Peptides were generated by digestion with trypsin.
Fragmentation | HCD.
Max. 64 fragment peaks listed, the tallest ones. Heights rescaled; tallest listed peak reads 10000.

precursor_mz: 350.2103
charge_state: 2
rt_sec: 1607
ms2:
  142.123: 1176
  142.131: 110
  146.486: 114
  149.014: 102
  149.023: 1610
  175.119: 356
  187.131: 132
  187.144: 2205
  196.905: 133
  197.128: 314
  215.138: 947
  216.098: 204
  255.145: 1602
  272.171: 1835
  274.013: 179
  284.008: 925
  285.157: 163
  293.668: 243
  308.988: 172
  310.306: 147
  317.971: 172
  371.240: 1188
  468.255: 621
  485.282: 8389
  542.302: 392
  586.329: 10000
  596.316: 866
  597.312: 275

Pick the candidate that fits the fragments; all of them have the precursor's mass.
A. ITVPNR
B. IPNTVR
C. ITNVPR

C = ITNVPR. A count of matched b and y ions gives 5 for A, 3 for B and 7 for C.

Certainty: 0.99
Labelled peaks: [(175.119, "y1"), (187.144, "a2"), (197.128, "b2-H2O"), (215.138, "b2"), (216.098, "internal-TN"), (255.145, "y2-NH3"), (272.171, "y2"), (285.157, "y5-NH3++"), (293.668, "y5++"), (371.240, "y3"), (468.255, "y4-NH3"), (485.282, "y4"), (586.329, "y5")]